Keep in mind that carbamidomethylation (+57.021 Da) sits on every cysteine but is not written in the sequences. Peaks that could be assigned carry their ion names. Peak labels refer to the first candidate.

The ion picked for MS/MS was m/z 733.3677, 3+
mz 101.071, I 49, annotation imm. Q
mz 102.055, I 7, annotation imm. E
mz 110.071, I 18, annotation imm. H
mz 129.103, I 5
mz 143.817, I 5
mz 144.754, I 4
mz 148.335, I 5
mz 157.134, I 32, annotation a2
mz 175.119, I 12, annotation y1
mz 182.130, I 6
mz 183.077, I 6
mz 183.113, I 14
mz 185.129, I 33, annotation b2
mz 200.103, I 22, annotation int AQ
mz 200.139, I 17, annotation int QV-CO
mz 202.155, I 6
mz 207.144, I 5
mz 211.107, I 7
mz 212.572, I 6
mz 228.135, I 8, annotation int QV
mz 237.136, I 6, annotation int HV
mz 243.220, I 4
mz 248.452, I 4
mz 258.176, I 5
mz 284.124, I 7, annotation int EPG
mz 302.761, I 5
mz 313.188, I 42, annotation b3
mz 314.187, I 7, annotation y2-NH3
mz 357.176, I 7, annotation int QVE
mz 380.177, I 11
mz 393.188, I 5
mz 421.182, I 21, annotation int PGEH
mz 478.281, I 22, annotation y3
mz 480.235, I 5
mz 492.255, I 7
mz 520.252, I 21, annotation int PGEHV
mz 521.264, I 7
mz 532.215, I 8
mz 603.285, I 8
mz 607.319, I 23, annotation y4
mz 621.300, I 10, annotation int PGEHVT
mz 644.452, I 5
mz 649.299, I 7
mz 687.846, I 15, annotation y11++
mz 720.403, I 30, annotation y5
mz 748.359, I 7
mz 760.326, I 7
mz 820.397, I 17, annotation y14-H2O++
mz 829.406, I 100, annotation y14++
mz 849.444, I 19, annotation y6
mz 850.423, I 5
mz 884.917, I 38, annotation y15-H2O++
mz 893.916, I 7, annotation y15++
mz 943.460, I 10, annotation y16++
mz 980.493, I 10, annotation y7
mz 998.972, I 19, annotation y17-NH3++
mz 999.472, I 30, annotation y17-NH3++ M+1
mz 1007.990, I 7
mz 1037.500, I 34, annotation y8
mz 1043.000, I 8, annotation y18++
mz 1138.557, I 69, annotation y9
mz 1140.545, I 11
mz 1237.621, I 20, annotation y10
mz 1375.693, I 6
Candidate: LAQVEPGEHVTGMELEFK[Formyl]R
How sure: good, 90%
Modifications: formylation on K18; Molecular formula: C96H152N26O31S; Calculated mass: 2197.0838 Da; Precursor mass error: -1.1 ppm; Cleavages seen: 15 of 18; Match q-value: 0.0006; Order not fixed by the main ion series: P6-E8, F17-K18

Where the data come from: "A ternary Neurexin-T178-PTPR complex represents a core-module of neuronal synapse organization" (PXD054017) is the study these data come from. Species listed for the study: Mus musculus and Rattus norvegicus. Sample details: genotype: T178B knockdown (shRNA); treatment: affinity purification with anti-PTPRS; method: Q Exactive HF-X, HCD top25. Cleavage enzyme: trypsin.